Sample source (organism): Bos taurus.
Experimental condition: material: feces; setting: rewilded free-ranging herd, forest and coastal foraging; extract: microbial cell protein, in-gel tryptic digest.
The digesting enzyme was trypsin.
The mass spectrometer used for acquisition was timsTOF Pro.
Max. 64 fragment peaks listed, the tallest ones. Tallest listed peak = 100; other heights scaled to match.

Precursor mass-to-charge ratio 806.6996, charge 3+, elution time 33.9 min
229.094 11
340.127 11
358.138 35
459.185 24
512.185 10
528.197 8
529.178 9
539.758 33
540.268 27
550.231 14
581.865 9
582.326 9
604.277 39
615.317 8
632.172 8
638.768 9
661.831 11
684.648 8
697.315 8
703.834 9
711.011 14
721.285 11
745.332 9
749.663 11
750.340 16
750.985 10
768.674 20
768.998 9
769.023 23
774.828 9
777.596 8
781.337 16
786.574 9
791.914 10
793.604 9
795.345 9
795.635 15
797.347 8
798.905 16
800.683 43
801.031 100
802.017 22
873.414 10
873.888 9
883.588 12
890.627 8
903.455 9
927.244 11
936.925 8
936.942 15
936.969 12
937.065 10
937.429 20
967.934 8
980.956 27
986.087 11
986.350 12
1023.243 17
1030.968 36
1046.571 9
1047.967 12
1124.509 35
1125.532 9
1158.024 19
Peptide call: NGGETSEM[Oxidation]YLIQ[Deamidated]PEDSSKPYR
Reliability: about even, 45%
Also possible: -
Neutral mass: 2417.077 Da
Assignments:
229.094 11 b3
340.127 11 b4-H2O
358.138 35 b4
459.185 24 b5
512.185 10 unassigned
528.197 8 b6-H2O
529.178 9 unassigned
539.758 33 y9(2+)
540.268 27 unassigned
550.231 14 unassigned
581.865 9 unassigned
582.326 9 unassigned
604.277 39 y10(2+)
615.317 8 unassigned
632.172 8 unassigned
638.768 9 unassigned
661.831 11 unassigned
684.648 8 unassigned
697.315 8 unassigned
703.834 9 unassigned
711.011 14 unassigned
721.285 11 unassigned
745.332 9 unassigned
749.663 11 unassigned
750.340 16 unassigned
750.985 10 unassigned
768.674 20 unassigned
768.998 9 unassigned
769.023 23 unassigned
774.828 9 unassigned
777.596 8 unassigned
781.337 16 unassigned
786.574 9 unassigned
791.914 10 unassigned
793.604 9 unassigned
795.345 9 unassigned
795.635 15 unassigned
797.347 8 unassigned
798.905 16 y13(2+)
800.683 43 precursor-H2O(3+)
801.031 100 precursor-NH3(3+)
802.017 22 unassigned
873.414 10 unassigned
873.888 9 unassigned
883.588 12 unassigned
890.627 8 unassigned
903.455 9 unassigned
927.244 11 unassigned
936.925 8 unassigned
936.942 15 y15(2+)
936.969 12 unassigned
937.065 10 unassigned
937.429 20 unassigned
967.934 8 unassigned
980.956 27 unassigned
986.087 11 unassigned
986.350 12 unassigned
1023.243 17 unassigned
1030.968 36 y17(2+)
1046.571 9 unassigned
1047.967 12 unassigned
1124.509 35 unassigned
1125.532 9 unassigned
1158.024 19 unassigned